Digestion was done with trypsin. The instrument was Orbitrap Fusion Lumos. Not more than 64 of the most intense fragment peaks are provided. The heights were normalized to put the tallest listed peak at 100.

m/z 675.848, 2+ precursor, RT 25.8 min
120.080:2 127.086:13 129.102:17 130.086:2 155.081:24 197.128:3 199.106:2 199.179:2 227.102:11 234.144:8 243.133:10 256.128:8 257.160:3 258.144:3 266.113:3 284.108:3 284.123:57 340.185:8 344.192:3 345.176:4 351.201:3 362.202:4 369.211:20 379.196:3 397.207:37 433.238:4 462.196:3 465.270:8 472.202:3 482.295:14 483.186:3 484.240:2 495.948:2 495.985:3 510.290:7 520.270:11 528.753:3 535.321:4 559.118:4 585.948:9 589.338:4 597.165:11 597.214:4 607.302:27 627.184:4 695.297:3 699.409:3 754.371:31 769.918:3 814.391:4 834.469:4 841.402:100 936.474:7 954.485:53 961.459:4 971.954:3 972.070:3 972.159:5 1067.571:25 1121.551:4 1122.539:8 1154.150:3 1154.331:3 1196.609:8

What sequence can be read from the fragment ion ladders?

Precursor m/z 675.848 at 2+ works out to 1349.681 Da neutral mass.

y series, C-terminal end first, starting from the mass of water plus a proton (19.018):
y2 234.144: +215.126 = a gap consistent with K + S
y3 362.202: +128.058 = Q
y4 433.238: +71.036 = A
y5 520.270: +87.032 = S
y6 607.302: +87.032 = S
y7 754.371: +147.069 = F
y8 841.402: +87.031 = S
y9 954.485: +113.083 = L/I
y10 1067.571: +113.086 = L/I
y11 1196.609: +129.038 = E
Between the last y ion and the whole peptide (MH+): 154.08 = a gap consistent with G + P

b series read N-terminus first; origin at a proton (1.007):
b2 155.081: +154.074 = a gap consistent with G + P
b3 284.123: +129.042 = E
b4 397.207: +113.084 = L/I
b5 510.290: +113.083 = L/I

Result: [154.074]ELLSFSSAQ[215.126], incomplete where a mass is shown. I and L are not distinguished.

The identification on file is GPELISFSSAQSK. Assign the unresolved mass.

154.074: GP, 154.074 by calculation
215.126: SK, 215.127 by calculation
Total: 1349.683 Da calculated, 1349.681 Da from the precursor.

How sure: confident
Peak labels:
mz,ion
841.402,y8
284.123,b3
954.485,y9
397.207,b4
754.371,y7
607.302,y6
1067.571,y10
155.081,b2
369.211,a4
129.102,y1-H2O
482.295,a5
127.086,a2
227.102,internal-PE
520.270,y5
243.133,internal-EL
1196.609,y11
234.144,y2
256.128,a3
340.185,internal-PEL
510.290,b5
936.474,y9-H2O
362.202,y3
345.176,y3-NH3
433.238,y4
344.192,y3-H2O
379.196,b4-H2O
266.113,b3-H2O
199.106,internal-PE-CO
130.086,y1-NH3
120.080,immonium F